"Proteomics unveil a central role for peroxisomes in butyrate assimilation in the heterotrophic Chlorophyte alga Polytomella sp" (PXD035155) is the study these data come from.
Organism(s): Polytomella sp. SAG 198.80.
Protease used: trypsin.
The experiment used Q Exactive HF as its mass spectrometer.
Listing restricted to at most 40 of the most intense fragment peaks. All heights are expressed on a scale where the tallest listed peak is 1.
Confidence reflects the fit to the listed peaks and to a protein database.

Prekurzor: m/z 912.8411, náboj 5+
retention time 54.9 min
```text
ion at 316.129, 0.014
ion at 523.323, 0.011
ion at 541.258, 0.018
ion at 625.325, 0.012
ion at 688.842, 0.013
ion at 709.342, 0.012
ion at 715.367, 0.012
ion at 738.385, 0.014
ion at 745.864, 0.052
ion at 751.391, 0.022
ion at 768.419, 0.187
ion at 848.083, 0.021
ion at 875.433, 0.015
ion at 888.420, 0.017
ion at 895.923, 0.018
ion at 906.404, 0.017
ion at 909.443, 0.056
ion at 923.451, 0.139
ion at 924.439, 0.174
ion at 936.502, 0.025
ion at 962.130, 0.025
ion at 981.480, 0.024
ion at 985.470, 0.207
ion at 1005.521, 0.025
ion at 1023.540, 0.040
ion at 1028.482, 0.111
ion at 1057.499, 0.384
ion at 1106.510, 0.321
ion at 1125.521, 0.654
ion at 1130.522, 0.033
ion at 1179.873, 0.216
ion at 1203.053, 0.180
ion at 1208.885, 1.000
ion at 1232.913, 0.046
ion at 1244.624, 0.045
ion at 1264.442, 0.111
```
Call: KVPSELNPASYGFSEADLDREFFIGNWNQSGFLEEGRPTR
Assignment confidence: strong, 90%
Theoretical neutral mass: 4559.1782 Da
Precursor mass error: -2.0 ppm
Matched intensity: 85%
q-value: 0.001
From protein: 2-oxoglutarate dehydrogenase, mitochondrial (PPAR00522_LOCUS21743, A0A7S0YTI5)
Position in protein: 145-184
Observed mass: 4559.169 Da
Peak annotations: 688.842 [y12++] | 745.864 [y13++] | 895.923 [y15++] | 924.439 [y16++] | 923.451 [y23+++] | 985.470 [y25+++] | 1028.482 [y26+++] | 1057.499 [y27+++] | 1106.510 [y28+++] | 1125.521 [y29+++] | 1179.873 [y30+++] | 1208.885 [y31+++] | 768.419 [b7] | 936.502 [b9] | 1023.540 [b10] | 962.130 [b26+++] | 751.391 [b7-NH3] | 1005.521 [b10-H2O] | 541.258 [int. PSELN]